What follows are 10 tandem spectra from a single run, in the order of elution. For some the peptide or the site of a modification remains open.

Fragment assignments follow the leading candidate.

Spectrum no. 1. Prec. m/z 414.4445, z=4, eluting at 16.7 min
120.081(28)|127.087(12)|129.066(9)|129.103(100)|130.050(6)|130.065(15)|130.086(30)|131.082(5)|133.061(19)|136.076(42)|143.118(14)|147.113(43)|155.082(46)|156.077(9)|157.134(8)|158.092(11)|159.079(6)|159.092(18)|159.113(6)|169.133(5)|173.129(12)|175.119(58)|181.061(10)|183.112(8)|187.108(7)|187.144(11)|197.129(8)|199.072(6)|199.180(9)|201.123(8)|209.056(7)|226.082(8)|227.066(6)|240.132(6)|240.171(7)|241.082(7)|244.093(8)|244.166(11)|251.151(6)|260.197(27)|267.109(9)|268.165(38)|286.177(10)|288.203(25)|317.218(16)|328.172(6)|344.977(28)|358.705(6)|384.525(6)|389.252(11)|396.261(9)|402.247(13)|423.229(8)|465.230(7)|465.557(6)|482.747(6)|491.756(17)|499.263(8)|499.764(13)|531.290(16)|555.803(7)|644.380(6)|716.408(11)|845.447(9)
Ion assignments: {"175.119": "y1 +R", "288.203": "y2 +I", "402.247": "y3 +N", "531.290": "y4 +E", "716.408": "y6 +GK", "358.705": "y6²⁺", "845.447": "y7 +E", "423.229": "y7²⁺", "491.756": "y8²⁺ +H", "328.172": "y8³⁺", "244.093": "b2 +DQ", "158.092": "y1-NH3", "482.747": "y8-H2O²⁺", "226.082": "b2-H2O", "227.066": "b2-NH3", "159.092": "imm(W)"}
Peptide call: DQENWHEGKENIR, 0.99
Taxon: Mus musculus
Cleavage: one end was not made by the enzyme

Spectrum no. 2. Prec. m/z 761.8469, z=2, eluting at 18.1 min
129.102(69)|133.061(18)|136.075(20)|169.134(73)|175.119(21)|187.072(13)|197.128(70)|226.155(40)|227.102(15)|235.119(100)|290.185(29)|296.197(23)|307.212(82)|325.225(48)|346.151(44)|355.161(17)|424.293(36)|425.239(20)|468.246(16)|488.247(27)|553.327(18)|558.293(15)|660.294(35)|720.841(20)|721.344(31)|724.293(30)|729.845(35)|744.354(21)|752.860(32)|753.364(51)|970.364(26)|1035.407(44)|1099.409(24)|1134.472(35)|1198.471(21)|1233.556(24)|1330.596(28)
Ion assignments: {"175.119": "y1 +R", "724.293": "y6", "970.364": "y8 +MD", "1099.409": "y9 +E", "1198.471": "y10 +V", "226.155": "b2 +KP", "325.225": "b3 +V", "424.293": "b4 +V", "488.247": "y4-CH4SO", "660.294": "y6-CH4SO", "1035.407": "y9-CH4SO", "1134.472": "y10-CH4SO", "1330.596": "y12-CH4SO", "307.212": "b3-H2O", "729.845": "precursor-CH4SO²⁺", "296.197": "internal PVV", "425.239": "internal PVVE"}
Peptide call: KPVVEMDGDEM(ox)TR, 0.95
Taxon: Mus musculus
Cleavage: one end was not made by the enzyme

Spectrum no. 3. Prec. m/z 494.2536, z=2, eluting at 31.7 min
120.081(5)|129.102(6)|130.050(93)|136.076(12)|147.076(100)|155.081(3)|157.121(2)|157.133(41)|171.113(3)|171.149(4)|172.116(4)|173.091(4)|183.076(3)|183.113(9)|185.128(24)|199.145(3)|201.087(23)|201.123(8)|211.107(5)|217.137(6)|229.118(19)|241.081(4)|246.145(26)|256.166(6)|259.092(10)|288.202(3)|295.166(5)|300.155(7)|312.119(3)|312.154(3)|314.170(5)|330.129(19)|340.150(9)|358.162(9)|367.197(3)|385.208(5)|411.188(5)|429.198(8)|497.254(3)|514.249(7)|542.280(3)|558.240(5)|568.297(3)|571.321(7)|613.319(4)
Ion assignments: {"147.076": "y1 +Q", "246.145": "y2 +V", "185.128": "b2 +AL", "256.166": "b3 +A", "385.208": "b4 +E", "514.249": "b5 +E", "613.319": "b6 +V", "130.050": "y1-NH3", "229.118": "y2-NH3", "358.162": "y3-NH3", "367.197": "b4-H2O", "157.133": "a2", "173.091": "internal AE-CO", "183.076": "internal AE-H2O", "201.087": "internal AE", "241.081": "internal EE-H2O", "259.092": "internal EE", "312.119": "internal AEE-H2O", "314.170": "internal LAE", "330.129": "internal AEE", "429.198": "internal AEEV"}
Peptide call: ALAEEVEVQ, 0.99
Taxon: Mus musculus
Cleavage: one end was not made by the enzyme

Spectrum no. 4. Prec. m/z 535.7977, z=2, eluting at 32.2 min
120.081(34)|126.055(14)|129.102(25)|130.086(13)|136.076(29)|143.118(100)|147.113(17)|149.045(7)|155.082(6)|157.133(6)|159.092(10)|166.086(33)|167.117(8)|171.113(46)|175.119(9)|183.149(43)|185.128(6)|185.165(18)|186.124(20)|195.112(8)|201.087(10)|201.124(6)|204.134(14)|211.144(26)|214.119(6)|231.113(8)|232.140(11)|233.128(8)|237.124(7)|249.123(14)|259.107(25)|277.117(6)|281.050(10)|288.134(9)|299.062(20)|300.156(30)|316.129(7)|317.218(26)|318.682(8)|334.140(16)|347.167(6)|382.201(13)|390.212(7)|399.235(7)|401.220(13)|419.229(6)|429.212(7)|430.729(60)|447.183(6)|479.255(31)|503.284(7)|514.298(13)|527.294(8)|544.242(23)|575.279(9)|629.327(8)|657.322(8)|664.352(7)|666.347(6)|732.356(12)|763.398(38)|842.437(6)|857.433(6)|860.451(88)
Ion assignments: {"147.113": "y1 +K", "204.134": "y2 +G", "317.218": "y3 +L", "503.284": "y5 +AD", "666.347": "y6 +Y", "763.398": "y7 +P", "382.201": "y7²⁺", "860.451": "y8 +P", "430.729": "y8²⁺", "479.255": "y9²⁺ +P", "211.144": "b2 +IP", "129.102": "y1-H2O", "130.086": "y1-NH3", "186.124": "y2-H2O", "842.437": "y8-H2O", "183.149": "a2", "300.156": "internal ADL", "429.212": "internal PPYA", "544.242": "internal PPYAD", "657.322": "internal PPYADL", "136.076": "imm(Y)"}
Peptide call: IPPPYADLGK, 0.99
Taxon: Mus musculus
Cleavage: one end was not made by the enzyme

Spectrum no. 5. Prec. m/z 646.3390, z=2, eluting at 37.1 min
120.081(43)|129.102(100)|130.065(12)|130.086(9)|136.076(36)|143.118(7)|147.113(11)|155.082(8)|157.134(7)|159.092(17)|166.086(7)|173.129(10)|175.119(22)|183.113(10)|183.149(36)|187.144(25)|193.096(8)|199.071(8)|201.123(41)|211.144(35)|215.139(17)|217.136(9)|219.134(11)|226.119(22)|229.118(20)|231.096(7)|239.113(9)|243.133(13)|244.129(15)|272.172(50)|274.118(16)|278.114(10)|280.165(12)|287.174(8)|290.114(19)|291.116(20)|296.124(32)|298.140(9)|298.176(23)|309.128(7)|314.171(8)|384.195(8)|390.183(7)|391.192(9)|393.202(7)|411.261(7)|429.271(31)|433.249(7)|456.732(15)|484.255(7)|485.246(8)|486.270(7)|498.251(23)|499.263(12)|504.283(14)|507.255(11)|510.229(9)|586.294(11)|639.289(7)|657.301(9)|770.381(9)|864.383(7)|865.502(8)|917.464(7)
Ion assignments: {"166.086": "y1 +F", "229.118": "b2 +LD", "504.283": "b4 +KF", "456.732": "b8²⁺", "507.255": "b9²⁺ +T", "499.263": "y4-H2O", "770.381": "y7-H2O", "486.270": "b4-H2O", "498.251": "b9-H2O²⁺", "201.123": "a2", "120.081": "imm(F)"}
Peptide call: LDKFAAEHTIF, 0.60; alternatively something else, 0.40

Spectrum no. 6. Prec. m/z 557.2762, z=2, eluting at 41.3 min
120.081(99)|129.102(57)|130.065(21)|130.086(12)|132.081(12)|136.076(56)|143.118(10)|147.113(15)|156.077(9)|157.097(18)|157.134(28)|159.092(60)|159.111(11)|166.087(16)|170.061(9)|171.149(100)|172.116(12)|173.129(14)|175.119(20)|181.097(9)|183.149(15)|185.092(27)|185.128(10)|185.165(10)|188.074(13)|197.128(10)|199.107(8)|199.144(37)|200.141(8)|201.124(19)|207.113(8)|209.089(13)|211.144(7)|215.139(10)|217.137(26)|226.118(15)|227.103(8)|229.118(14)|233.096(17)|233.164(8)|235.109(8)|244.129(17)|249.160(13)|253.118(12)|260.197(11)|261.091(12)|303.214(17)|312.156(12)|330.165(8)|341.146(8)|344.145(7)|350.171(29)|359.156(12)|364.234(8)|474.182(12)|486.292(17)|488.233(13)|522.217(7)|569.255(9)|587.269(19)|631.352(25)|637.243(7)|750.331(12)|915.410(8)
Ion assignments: no ion series assigned
Peptide call: no reliable match

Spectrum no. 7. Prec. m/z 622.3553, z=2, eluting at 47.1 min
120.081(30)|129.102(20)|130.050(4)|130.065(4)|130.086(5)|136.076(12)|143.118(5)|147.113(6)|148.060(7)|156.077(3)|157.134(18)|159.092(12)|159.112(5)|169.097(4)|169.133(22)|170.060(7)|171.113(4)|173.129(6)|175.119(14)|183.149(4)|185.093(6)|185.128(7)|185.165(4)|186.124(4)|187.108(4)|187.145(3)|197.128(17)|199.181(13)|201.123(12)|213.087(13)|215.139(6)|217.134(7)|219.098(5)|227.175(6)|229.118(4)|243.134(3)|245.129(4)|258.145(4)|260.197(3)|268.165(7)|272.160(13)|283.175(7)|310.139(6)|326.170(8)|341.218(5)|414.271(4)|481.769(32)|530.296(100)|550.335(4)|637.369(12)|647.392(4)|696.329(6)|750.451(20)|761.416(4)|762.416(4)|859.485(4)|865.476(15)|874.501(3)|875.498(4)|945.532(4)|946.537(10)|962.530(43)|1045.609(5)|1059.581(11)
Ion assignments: {"175.119": "y1 +R", "550.335": "y4 +YIV", "637.369": "y5 +S", "750.451": "y6 +L", "865.476": "y7 +D", "962.530": "y8 +P", "481.769": "y8²⁺", "1059.581": "y9 +P", "530.296": "y9²⁺", "185.128": "b2 +AL", "157.134": "a2", "173.129": "internal LS-CO", "185.093": "internal PD-CO", "201.123": "internal LS", "213.087": "internal PD", "229.118": "internal DL", "310.139": "internal PPD", "326.170": "internal PDL", "136.076": "imm(Y)"}
Peptide call: ALPPDLSYIVR, 0.99
Taxon: Mus musculus
Cleavage: one end was not made by the enzyme

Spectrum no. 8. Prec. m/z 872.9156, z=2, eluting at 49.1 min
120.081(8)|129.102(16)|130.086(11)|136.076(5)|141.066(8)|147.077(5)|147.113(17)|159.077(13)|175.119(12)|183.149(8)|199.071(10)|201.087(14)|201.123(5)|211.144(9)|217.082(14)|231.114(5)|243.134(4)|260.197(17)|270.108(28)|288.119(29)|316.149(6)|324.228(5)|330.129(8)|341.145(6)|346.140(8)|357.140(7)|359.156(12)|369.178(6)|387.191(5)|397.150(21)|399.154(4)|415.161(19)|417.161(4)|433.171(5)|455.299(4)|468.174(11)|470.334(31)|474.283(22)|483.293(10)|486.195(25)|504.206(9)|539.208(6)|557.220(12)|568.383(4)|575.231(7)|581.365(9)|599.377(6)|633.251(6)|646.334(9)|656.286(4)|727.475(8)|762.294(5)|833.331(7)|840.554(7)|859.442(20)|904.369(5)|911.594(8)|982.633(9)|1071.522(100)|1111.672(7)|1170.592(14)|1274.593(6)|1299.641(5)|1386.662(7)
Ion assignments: {"175.119": "y1 +R", "474.283": "y3 +WL", "646.334": "y5 +GD", "859.442": "y7 +NV", "1071.522": "y9 +PD", "1170.592": "y10 +V", "1299.641": "y11 +E", "1386.662": "y12 +S", "159.077": "b2 +AS", "288.119": "b3 +E", "359.156": "b4 +A", "575.231": "b6 +SE", "141.066": "b2-H2O", "270.108": "b3-H2O", "341.145": "b4-H2O", "557.220": "b6-H2O", "656.286": "b7-H2O", "199.071": "internal SE-H2O", "201.087": "internal EA", "217.082": "internal SE", "316.149": "internal SEV", "387.191": "internal ASEV", "417.161": "internal EASE"}
Peptide call: ASEASEVPDNVGDWLR, 0.90
Taxon: Mus musculus
Cleavage: one end was not made by the enzyme

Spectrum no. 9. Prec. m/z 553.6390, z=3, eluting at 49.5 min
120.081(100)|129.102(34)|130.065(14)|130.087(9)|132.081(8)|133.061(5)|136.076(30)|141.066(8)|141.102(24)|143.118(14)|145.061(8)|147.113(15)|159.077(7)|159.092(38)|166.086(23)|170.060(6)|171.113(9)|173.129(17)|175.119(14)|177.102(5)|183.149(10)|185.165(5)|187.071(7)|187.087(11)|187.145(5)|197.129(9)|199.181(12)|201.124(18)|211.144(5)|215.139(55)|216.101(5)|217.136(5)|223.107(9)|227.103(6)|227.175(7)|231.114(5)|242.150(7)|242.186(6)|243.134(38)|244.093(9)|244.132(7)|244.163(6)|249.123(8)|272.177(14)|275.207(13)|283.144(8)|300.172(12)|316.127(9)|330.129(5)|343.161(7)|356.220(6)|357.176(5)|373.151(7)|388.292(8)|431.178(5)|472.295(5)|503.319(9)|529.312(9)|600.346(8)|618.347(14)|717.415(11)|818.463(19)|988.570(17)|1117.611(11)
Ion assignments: {"147.113": "y1 +K", "275.207": "y2 +K", "388.292": "y3 +I", "503.319": "y4 +D", "618.347": "y5 +D", "717.415": "y6 +V", "818.463": "y7 +T", "988.570": "y9 +GL", "1117.611": "y10 +E", "243.134": "b2 +IE", "356.220": "b3 +L", "129.102": "y1-H2O", "130.087": "y1-NH3", "215.139": "a2", "330.129": "internal VDD", "373.151": "internal WEG", "431.178": "internal TVDD", "159.092": "imm(W)"}
Peptide call: IELWEGLTVDDIKK, 0.99
Taxon: Mus musculus
Cleavage: one end was not made by the enzyme

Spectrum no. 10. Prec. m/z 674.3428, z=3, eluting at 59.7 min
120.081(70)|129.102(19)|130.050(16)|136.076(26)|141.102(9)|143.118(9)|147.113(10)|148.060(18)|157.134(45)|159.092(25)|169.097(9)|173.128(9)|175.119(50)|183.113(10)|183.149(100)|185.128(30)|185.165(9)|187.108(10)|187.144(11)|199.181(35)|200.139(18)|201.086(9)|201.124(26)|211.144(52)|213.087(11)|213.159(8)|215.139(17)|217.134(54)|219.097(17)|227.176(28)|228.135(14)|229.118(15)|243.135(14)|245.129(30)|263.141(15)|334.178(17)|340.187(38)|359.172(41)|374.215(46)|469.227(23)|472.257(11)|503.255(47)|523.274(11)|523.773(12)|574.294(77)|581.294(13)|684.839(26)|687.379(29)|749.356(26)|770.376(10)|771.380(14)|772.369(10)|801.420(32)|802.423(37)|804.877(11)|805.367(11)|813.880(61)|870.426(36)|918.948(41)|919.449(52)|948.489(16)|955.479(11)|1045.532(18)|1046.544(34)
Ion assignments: {"175.119": "y1 +R", "374.215": "y3 +AQ", "503.255": "y4 +E", "574.294": "y5 +A", "687.379": "y6 +L", "801.420": "y7 +N", "948.489": "y8 +F", "1045.532": "y9 +P", "523.274": "y9²⁺", "749.356": "y13²⁺", "813.880": "y14²⁺ +E", "870.426": "y15²⁺ +L", "918.948": "y16²⁺ +P", "185.128": "b2 +IA", "804.877": "y14-H2O²⁺", "805.367": "y14-NH3²⁺", "157.134": "a2", "340.187": "internal PLE", "359.172": "internal PFN", "472.257": "internal LPFN", "120.081": "imm(F)", "523.773": "y9²⁺ 13C", "919.449": "y16²⁺ 13C"}
Peptide call: IAPLEEGMLPFNLAEAQR + a sodium ion in place of a proton (+21.982 Da) (site open), 0.90
Taxon: Mus musculus

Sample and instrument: Taxon: Mus musculus. The sample: material: kidney mitochondrial membranes; genotype: Ndufs4 knockout (-/-); health: Leigh syndrome model; time: age 4-5 weeks. Protein digestion was performed with trypsin. The instrument in this experiment was Q Exactive HF; ions were fragmented by HCD.